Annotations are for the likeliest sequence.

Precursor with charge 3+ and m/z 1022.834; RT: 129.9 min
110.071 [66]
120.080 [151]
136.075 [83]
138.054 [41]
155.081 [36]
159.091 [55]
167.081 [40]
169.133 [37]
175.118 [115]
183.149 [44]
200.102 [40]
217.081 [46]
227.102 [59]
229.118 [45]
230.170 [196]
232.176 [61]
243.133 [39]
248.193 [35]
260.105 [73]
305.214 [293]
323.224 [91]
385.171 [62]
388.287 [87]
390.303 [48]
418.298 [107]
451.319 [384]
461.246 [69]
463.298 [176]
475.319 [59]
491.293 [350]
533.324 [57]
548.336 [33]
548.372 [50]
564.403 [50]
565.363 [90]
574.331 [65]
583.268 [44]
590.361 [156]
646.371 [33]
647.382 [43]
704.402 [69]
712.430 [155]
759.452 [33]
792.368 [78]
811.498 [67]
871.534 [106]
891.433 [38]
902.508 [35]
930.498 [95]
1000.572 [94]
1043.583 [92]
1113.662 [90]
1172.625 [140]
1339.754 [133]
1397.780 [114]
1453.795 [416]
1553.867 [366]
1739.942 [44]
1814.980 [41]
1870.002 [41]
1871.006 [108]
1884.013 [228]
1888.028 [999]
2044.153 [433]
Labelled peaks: y1 = 451.319 | y2 = 565.363 | y3 = 712.430 | y4 = 811.498 | b2 = 217.081 | y2-NH3 = 548.336 | imm(F) = 120.080 | intact tag = 305.214
Best match: TDVC[+57.0215]VFAAQEDLETMQAFAQVFNK[+304.2071], low

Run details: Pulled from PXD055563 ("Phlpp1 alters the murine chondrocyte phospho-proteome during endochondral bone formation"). In terms of species, the sample is from Mus musculus. Protease for the digest: trypsin. Mass spectrometer used: Orbitrap Fusion Lumos.